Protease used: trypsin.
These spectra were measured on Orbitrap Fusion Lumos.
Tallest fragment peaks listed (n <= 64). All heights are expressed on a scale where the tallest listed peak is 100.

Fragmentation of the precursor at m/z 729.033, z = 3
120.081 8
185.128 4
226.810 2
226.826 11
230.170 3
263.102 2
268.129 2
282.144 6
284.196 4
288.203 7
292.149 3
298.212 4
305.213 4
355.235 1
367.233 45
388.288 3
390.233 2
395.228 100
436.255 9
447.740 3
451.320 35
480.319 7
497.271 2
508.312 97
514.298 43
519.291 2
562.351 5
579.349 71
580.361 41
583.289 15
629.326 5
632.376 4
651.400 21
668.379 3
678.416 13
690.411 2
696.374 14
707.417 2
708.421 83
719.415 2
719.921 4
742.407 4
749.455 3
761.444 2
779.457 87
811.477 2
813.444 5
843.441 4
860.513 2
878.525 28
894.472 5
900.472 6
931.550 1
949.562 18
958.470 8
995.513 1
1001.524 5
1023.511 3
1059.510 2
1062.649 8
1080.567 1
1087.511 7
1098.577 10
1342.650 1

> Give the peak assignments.
288.20 y_2 +LR, 514.30 y_4 +PE, 629.33 y_5 +D, 742.41 y_6 +L, 813.44 y_7 +A, 900.47 y_8 +S, 1001.52 y_9 +T, 1098.58 y_10 +P, 1342.65 y_12 +DE, 436.26 b_1 +[+304.2071]-M, 583.29 b_2 +M[+15.9949], 696.37 b_3 +L, 843.44 b_4 +F, 958.47 b_5 +D, 1087.51 b_6 +E, 497.27 y_4-NH3, 1080.57 y_10-H2O, 519.29 b_2-CH4SO, 632.38 b_3-CH4SO, 894.47 b_5-CH4SO, 1023.51 b_6-CH4SO, 668.38 a_3, 1059.51 a_6, 120.08 imm(F), 305.21 whole tag

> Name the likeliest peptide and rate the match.
[+304.2071]-MM[+15.9949]LFDEPTSALDPELR
Probability correct: 95%

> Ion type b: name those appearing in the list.
b1, b2, b3, b4, b5 and b6.

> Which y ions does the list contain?
y2, y4, y5, y6, y7, y8, y9, y10 and y12.

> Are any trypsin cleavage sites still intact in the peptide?
None were missed.